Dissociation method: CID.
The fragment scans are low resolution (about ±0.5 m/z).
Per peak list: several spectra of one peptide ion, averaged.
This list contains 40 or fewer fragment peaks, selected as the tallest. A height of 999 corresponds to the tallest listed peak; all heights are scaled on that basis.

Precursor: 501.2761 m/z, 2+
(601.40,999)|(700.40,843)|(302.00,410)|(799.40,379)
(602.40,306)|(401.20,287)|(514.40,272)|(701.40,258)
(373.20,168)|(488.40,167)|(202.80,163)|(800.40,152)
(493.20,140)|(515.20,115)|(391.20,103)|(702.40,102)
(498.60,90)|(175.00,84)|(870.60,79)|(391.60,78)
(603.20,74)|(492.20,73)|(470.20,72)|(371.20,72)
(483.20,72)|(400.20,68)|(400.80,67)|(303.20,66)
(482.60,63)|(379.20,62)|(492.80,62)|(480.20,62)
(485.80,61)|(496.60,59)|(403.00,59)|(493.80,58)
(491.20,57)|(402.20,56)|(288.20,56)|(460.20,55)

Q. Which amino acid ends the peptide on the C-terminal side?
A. The residue is arginine (R).

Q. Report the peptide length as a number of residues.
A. The peptide is 9 residues long.

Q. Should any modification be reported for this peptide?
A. The answer is no.

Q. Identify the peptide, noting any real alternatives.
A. MAVVSPELR, near certain, 99%

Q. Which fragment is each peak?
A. y1 or a2 175.00 | b2 202.80 | y2 288.20 | b3 302.00 | a4 373.20 | y7-H2O++ 391.20 | b4 401.20 | b4 13C 402.20 | a5 460.20 | b5-H2O 470.20 | b5 488.40 | precursor-NH3++ 493.20 | y4 514.40 | y5 601.40 | y5 13C 602.40 | y6 700.40 | y6 13C 701.40 | y7 799.40 | y7 13C 800.40 | y8 870.60

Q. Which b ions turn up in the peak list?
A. b2, b3, b4 and b5.